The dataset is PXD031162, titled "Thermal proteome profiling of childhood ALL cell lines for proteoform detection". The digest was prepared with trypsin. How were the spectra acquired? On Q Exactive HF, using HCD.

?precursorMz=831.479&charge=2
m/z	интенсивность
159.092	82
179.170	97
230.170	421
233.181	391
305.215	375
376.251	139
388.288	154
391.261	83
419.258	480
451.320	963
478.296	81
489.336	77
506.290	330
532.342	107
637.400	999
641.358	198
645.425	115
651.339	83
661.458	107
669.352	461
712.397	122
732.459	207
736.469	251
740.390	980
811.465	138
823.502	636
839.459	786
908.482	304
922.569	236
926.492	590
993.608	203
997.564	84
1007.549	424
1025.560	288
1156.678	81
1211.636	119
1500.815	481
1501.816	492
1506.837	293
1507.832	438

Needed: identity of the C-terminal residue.
Lysine [K].

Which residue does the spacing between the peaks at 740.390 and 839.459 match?
That is a gap of 99.069, so it matches valine (V) (residue mass 99.068).

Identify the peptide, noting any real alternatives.
[TMTpro]-NSYAVSVWK[TMTpro]
Assignment confidence: 99%

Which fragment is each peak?
imm. W: 159.09
tag ion: 305.22
a1: 391.26
b1: 419.26
y1: 451.32
a2: 478.30
b2: 506.29
y2: 637.40
a3: 641.36
b3-H2O: 651.34
b3: 669.35
a4: 712.40
y3: 736.47
b4: 740.39
a5: 811.47
y4: 823.50
b5: 839.46
b6-H2O: 908.48
y5: 922.57
b6: 926.49
y6: 993.61
a7: 997.56
b7-H2O: 1007.55
b7: 1025.56
y7: 1156.68
b8: 1211.64

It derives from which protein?
Serine/threonine-protein kinase SMG1 (SMG1, Q96Q15), residues 3606 to 3614.

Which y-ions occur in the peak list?
y1, y2, y3, y4, y5, y6 and y7.

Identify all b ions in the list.
b1, b2, b3, b4, b5, b6, b7 and b8.